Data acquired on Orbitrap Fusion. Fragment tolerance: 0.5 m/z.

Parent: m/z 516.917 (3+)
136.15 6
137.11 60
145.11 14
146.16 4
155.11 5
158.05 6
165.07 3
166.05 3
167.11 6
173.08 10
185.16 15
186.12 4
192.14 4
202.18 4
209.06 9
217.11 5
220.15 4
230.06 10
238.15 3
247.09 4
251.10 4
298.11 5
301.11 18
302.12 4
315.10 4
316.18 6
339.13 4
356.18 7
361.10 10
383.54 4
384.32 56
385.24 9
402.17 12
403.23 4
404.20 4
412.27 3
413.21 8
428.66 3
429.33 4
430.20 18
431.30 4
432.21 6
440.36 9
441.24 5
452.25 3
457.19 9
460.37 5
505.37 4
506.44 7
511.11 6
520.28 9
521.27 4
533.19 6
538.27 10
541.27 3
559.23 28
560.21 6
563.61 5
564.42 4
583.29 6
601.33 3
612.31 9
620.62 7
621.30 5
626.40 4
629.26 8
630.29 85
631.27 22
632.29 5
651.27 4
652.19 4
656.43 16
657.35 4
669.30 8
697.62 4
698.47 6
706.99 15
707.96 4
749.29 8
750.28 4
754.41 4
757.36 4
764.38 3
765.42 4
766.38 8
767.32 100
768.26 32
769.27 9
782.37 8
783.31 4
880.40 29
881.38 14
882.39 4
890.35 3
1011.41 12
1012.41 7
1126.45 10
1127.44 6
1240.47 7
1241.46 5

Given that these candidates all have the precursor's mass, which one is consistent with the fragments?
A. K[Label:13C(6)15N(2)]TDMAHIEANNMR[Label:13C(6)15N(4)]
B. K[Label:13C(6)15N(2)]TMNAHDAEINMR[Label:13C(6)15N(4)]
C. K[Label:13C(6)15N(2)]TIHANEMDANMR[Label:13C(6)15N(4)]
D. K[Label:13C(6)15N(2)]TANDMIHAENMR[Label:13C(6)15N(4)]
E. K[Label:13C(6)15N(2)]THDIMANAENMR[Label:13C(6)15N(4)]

D; K[Label:13C(6)15N(2)]TANDMIHAENMR[Label:13C(6)15N(4)].

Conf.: almost certain
Fragment ions:
* 155.11 = b3^2+
* 167.11 = y1-H2O
* 185.16 = y1
* 220.15 = b2-H2O
* 238.15 = b2
* 298.11 = y2-H2O
* 316.18 = y2
* 384.32 = y6^2+
* 413.21 = y3-NH3
* 430.20 = y3
* 431.30 = y3 isotope
* 460.37 = b8^2+
* 520.28 = b5-H2O
* 538.27 = b5
* 541.27 = y4-H2O
* 559.23 = y4
* 630.29 = y5
* 631.27 = y5 isotope
* 651.27 = b6-H2O
* 656.43 = y11^2+
* 669.30 = b6
* 706.99 = y12^2+
* 749.29 = y6-H2O
* 764.38 = b7-H2O
* 767.32 = y6
* 768.26 = y6 isotope
* 782.37 = b7
* 783.31 = b7 isotope
* 880.40 = y7
* 881.38 = y7 isotope
* 1011.41 = y8
* 1012.41 = y8 isotope
* 1126.45 = y9
* 1127.44 = y9 isotope
* 1240.47 = y10
* 1241.46 = y10 isotope